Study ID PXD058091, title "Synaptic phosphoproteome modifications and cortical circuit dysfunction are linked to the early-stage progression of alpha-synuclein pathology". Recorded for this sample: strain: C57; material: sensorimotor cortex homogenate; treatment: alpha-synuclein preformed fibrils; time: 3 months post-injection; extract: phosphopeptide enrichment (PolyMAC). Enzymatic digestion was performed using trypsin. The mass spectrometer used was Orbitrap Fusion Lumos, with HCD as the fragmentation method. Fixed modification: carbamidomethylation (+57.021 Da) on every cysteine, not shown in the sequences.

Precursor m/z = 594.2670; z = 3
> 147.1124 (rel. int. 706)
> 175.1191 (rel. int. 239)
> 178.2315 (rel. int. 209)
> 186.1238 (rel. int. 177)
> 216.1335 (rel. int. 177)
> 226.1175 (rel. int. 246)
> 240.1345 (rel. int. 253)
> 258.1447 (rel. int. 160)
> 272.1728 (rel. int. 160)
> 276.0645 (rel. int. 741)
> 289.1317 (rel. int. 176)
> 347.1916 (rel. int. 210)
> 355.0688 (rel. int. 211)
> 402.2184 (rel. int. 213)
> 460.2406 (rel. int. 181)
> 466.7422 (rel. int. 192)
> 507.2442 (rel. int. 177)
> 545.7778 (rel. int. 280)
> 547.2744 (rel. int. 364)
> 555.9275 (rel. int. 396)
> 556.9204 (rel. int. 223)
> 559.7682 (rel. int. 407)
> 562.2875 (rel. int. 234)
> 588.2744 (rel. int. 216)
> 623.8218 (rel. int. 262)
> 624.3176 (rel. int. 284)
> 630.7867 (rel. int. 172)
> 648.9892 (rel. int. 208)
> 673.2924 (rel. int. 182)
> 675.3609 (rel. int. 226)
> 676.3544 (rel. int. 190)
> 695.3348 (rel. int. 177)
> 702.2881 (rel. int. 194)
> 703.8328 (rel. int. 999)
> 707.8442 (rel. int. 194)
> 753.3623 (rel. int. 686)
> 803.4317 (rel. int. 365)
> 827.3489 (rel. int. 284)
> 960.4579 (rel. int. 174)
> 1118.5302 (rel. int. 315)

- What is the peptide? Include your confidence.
  DCVCKGEEGAKAEAEK
Match probability: 99%
Alternatives: nothing close

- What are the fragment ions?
  147.1124 [y1 +K], 347.1916 [y3 +AE], 547.2744 [y5 +AE], 675.3609 [y6 +K], 803.4317 [y8 +GA], 402.2184 [y8(2+)], 466.7422 [y9(2+) +E], 1118.5302 [y11 +GE], 559.7682 [y11(2+)], 623.8218 [y12(2+) +K], 703.8328 [y13(2+) +C], 753.3623 [y14(2+) +V], 276.0645 [b2 +DC], 258.1447 [y2-18], 588.2744 [parent-18(3+)], 186.1238 [int. KG], 289.1317 [int. CK], 624.3176 [y12(2+) 13C]

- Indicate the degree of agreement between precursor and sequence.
  From the calculated m/z, 594.2662, an error of +1.4 ppm follows.

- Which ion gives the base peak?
  The signal at m/z 703.8328 corresponds to y13(2+), namely the last 13 residues (CKGEEGAKAEAEK), charge 2+.